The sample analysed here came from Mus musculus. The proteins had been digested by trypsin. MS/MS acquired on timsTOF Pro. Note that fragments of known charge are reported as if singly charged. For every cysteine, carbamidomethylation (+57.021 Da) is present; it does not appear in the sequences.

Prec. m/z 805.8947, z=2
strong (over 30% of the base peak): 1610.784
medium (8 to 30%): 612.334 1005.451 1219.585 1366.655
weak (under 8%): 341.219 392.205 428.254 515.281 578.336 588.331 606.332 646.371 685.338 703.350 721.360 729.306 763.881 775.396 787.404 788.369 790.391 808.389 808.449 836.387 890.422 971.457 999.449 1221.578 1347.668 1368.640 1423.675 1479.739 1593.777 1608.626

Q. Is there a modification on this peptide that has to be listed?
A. Yep: hydroxyisobutyrylation on K4.

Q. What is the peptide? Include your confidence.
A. {"MLFK(+86.04)DDYPSSPPK": "highly likely"}

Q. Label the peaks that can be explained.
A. 341.219 -> y3 | 428.254 -> y4 | 515.281 -> y5 | 612.334 -> y6 | 775.396 -> y7 | 890.422 -> y8 | 1005.451 -> y9 | 1219.585 -> y10 | 1366.655 -> y11 | 1479.739 -> y12 | 392.205 -> b3 | 606.332 -> b4 | 721.360 -> b5 | 836.387 -> b6 | 999.449 -> b7 | 703.350 -> b5-H2O | 578.336 -> a4 | 808.389 -> a6 | 971.457 -> a7 | 1610.784 -> prec

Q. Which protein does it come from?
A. SUMO-conjugating enzyme UBC9 (Ube2i, P63280), residues 62 to 74.